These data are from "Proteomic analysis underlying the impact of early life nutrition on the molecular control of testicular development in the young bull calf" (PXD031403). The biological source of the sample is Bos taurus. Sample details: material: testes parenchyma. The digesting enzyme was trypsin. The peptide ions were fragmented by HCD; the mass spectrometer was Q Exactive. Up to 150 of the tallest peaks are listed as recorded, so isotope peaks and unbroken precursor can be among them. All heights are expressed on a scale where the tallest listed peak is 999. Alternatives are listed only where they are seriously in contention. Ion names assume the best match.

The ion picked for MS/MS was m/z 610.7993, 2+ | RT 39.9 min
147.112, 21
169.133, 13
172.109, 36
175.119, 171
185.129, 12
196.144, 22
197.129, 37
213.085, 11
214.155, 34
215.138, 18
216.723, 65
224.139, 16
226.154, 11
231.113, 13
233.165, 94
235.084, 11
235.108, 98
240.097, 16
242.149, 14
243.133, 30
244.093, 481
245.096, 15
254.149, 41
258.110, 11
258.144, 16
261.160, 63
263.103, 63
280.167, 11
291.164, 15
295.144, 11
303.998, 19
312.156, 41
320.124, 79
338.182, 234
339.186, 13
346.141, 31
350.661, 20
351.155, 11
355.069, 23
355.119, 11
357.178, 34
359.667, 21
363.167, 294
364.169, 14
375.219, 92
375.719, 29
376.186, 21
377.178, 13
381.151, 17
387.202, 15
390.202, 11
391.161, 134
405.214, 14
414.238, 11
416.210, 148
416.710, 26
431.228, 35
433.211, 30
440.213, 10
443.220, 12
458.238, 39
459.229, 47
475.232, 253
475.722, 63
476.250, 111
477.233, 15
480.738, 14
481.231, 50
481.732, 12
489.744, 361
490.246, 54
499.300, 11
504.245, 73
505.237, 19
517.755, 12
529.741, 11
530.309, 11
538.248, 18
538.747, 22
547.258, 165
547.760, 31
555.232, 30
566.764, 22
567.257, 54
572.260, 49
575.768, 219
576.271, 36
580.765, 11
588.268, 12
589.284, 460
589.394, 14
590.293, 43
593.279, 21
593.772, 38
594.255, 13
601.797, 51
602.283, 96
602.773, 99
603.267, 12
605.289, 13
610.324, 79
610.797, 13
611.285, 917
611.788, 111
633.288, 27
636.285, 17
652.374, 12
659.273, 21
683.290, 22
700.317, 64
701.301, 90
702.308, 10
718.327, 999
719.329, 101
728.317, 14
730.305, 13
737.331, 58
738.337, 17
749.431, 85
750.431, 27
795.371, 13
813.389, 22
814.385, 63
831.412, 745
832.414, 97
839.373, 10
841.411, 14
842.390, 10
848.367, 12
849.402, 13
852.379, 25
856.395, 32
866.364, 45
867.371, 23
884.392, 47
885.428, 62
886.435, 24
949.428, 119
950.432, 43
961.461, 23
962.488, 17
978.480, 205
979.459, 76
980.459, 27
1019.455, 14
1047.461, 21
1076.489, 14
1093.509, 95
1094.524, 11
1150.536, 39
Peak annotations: 175.12 y1 +R, 377.18 y3 +SD, 505.24 y4 +Q, 636.29 y5 +M, 737.33 y6 +T, 866.36 y7 +E, 979.46 y8 +L, 242.15 b2 +QI, 848.37 y7-H2O, 481.23 y8-H2O++, 538.25 y9-NH3++, 224.14 b2-H2O, 214.16 a2, 601.80 precursor-H2O++, 602.28 precursor-NH3++, 610.80 precursor++, 481.73 y8-H2O++ isotope, 538.75 y9-NH3++ isotope, 738.34 y6 isotope, 867.37 y7 isotope, 980.46 y8 isotope
Candidate: QILETMQSDR
Estimated confidence: 90%
PTMs: none; Elemental formula: C49H85N15O19S; Precursor error: -2.2 ppm; Intensity explained: 8%; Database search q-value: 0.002; Species: Bos taurus; Precursor neutral mass: 1219.584 Da; Residues the ladder does not order: Q1-I2, S8-D9